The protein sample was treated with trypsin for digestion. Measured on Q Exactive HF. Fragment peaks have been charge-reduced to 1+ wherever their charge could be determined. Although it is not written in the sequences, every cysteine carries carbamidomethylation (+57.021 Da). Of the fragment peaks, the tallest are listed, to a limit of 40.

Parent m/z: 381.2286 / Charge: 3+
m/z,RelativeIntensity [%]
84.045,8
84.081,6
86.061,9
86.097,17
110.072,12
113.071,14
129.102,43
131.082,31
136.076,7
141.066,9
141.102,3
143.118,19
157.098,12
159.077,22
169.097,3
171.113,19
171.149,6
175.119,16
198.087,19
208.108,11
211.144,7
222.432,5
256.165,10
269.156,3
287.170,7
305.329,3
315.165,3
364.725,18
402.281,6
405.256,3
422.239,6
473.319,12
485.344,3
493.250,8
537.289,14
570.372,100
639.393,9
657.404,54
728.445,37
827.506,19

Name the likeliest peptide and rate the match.
1) GTGVVASPAVKR, 0.99

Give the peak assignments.
m/z 570.372: y5
m/z 657.404: y6
m/z 129.102: internal GV-28
m/z 728.445: y7
m/z 131.082: a2
m/z 159.077: b2
m/z 827.506: y8
m/z 143.118: internal VA-28
m/z 171.113: internal VA
m/z 198.087: b3-18
m/z 364.725: y7(2+)
m/z 175.119: y1
m/z 157.098: internal GV
m/z 473.319: y4
m/z 256.165: internal GVV
m/z 639.393: y6-18
m/z 141.066: b2-18
m/z 287.170: a4
m/z 84.081: imm(K-17)
m/z 402.281: y3
m/z 405.256: y8-18(2+)
m/z 169.097: internal PA
m/z 315.165: b4
m/z 141.102: internal PA-28